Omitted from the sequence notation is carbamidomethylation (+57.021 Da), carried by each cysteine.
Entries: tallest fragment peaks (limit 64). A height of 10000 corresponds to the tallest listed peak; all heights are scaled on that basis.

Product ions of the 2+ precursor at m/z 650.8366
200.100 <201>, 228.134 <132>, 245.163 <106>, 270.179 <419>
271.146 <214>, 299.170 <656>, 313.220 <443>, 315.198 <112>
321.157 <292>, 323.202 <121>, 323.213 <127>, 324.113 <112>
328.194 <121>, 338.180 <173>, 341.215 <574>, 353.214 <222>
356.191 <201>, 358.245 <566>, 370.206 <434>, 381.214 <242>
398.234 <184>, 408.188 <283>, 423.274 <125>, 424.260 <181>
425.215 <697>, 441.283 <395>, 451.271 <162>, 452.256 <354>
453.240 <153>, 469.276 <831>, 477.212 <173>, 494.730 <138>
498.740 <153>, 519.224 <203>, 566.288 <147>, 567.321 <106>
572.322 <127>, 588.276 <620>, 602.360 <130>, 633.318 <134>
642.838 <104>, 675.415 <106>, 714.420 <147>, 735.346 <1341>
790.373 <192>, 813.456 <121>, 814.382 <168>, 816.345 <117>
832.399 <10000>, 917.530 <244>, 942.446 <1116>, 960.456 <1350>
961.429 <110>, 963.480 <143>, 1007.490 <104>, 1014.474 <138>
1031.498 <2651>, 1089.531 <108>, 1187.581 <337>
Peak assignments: y(6) at 832.399, y(8) at 1031.498, y(7) at 960.456, y(5) at 735.346, y(7)-H2O at 942.446, b(5) at 469.276, y(3) at 425.215, internal-VAQ at 299.170, y(4) at 588.276, b(4) at 341.215, b(3) at 270.179, a(5) at 441.283, b(5)-NH3 at 452.256, y(10) at 1187.581, y(2)-NH3 at 321.157, y(3)-NH3 at 408.188, internal-AQ at 200.100, internal-GVAQ at 356.191, y(2) at 338.180, y(6)-H2O at 814.382, b(5)-H2O at 451.271, b(9) at 963.480, y(8)-NH3 at 1014.474, internal-GVA at 228.134, b(4)-H2O at 323.213
Likeliest peptide: IGVAQPFYSYR (confident, 99%)
Mods: none; Chemical formula: C62H89N15O16; Monoisotopic mass: 1299.6612 Da; Precursor mass error: -1.9 ppm; Matched intensity: 80%; Backbone bonds with an ion: 8 of 10; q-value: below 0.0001; Species: Caulobacter vibrioides; Neutral mass: 1299.659 Da; Residues the ladder does not order: G2-V3, Y10-R11

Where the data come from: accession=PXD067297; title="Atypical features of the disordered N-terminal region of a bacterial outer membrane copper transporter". Origin (species): Caulobacter vibrioides NA1000. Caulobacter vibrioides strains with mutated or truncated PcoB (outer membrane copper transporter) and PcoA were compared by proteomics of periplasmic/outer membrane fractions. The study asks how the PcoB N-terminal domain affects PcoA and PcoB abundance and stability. Conditions of this sample: strain: NA1000; medium: PYE. Digested with trypsin. Spectra from timsTOF Pro.